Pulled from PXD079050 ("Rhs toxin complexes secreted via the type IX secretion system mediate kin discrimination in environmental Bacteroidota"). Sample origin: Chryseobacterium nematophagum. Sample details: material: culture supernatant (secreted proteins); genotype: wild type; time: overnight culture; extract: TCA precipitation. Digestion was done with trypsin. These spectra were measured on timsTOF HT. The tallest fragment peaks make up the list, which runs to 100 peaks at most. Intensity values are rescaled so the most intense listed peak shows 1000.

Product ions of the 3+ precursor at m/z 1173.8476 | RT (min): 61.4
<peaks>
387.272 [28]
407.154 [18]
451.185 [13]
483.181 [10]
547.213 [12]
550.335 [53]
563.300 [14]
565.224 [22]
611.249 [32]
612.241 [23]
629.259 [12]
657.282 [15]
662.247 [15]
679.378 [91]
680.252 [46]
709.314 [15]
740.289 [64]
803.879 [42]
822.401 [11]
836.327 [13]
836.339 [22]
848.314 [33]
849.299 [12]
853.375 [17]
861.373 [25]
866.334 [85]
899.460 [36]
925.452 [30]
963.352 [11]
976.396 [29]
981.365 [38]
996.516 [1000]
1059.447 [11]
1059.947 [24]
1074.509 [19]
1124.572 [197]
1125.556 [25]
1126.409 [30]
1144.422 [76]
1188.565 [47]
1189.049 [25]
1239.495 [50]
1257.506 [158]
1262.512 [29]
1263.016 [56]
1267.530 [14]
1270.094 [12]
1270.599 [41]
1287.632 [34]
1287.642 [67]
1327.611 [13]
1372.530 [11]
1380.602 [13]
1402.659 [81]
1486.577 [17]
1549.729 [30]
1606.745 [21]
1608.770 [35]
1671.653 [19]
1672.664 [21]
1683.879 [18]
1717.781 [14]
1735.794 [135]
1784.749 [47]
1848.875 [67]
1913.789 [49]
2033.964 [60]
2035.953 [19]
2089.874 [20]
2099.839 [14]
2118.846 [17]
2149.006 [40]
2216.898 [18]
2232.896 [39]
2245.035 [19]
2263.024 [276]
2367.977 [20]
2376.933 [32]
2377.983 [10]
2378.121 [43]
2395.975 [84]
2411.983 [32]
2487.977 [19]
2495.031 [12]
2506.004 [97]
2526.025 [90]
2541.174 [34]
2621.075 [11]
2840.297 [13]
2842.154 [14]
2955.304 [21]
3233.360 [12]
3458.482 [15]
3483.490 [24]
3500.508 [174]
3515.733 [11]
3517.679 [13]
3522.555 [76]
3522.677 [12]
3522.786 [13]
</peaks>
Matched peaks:
387.272 → y3
550.335 → y4
679.378 → y5
899.460 → y7
996.516 → y8
1124.572 → y9
1287.642 → y10
1402.659 → y11
1549.729 → y12
1606.745 → y13
803.879 → y13++
1735.794 → y14
1848.875 → y15
2033.964 → y17
1074.509 → y18++
2263.024 → y19
1188.565 → y20++
1270.094 → y21++
1327.611 → y22++
2840.297 → y23
2955.304 → y24
451.185 → b4
565.224 → b5
680.252 → b6
866.334 → b7
981.365 → b8
1144.422 → b9
1257.506 → b10
1372.530 → b11
1486.577 → b12
1671.653 → b14
1784.749 → b15
1913.789 → b16
2232.896 → b19
2395.975 → b20
2621.075 → b22
1270.599 → y10-NH3
1717.781 → y14-H2O
2245.035 → y19-H2O
547.213 → b5-H2O
662.247 → b6-H2O
848.314 → b7-H2O
849.299 → b7-NH3
963.352 → b8-H2O
1126.409 → b9-H2O
1239.495 → b10-H2O
2099.839 → b18-H2O
2377.983 → b20-H2O
2506.004 → b21-H2O
2367.977 → a20
407.154 → internal-DYQ
709.314 → internal-PGYEYV
1672.664 → b14 isotope
Possible sequences:
1. ESFSNDWDYIDNGQIEGFDYQPGYEYVLR (prob. 0.99)
Mods: none | Chemical formula: C160H215N37O54 | Error: -0.2 ppm | Share of listed intensity explained: 72% | Bond coverage: 21 of 28 | Protein match: DUF4377 domain-containing protein (D1632_13640, A0A3M7LC77) | Position in protein: 14-42 | Protein's organism: Chryseobacterium nematophagum | Measured neutral mass: 3518.521 Da | Order taken from the database: E1-S4, G13-Q14, G23-Y24, V27-R29